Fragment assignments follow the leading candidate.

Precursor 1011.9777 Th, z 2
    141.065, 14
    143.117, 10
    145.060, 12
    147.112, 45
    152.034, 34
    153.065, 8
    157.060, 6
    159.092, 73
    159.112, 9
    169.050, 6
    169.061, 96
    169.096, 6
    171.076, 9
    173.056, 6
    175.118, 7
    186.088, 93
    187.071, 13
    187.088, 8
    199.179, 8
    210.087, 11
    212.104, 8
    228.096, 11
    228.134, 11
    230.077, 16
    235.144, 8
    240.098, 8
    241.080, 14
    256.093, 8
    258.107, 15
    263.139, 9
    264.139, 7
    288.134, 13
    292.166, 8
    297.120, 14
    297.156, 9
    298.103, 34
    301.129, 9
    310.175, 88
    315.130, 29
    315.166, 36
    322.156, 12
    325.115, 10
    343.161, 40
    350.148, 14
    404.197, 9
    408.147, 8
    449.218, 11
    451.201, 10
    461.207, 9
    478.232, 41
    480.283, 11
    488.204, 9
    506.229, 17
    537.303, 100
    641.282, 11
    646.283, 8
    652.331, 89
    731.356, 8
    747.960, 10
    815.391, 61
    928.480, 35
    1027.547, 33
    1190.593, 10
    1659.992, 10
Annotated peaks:
147.112	y1 +K
310.175	y2 +Y
480.283	y4 +GI
537.303	y5 +G
652.331	y6 +N(+0.98)
815.391	y7 +Y
928.480	y8 +I
1027.547	y9 +V
186.088	b2 +GQ
315.130	b3 +E
292.166	y2-H2O
169.061	b2-NH3
297.120	b3-H2O
298.103	b3-NH3
145.060	GS internal
173.056	N(+0.98)G internal
187.071	EG internal
228.134	GGI internal
230.077	N(+0.98)GG internal
235.144	YV-CO internal
240.098	QE-H2O internal
258.107	QE internal
263.139	YV internal
288.134	TW internal
322.156	WY-CO internal
343.161	N(+0.98)GGI internal
350.148	WY internal
449.218	WYV internal
451.201	TWY internal
159.092	imm W
Match: GQEGSSTWYVIYN(+0.98)GGIYK
Reliability: 99%
Modified residues: deamidation on N13 | Calculated mass: 2021.9371 Da | Error: +1.9 ppm | Intensity explained: 72% | Bonds covered: 10 of 17 | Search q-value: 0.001

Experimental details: Digest: trypsin. Fragmentation used: HCD.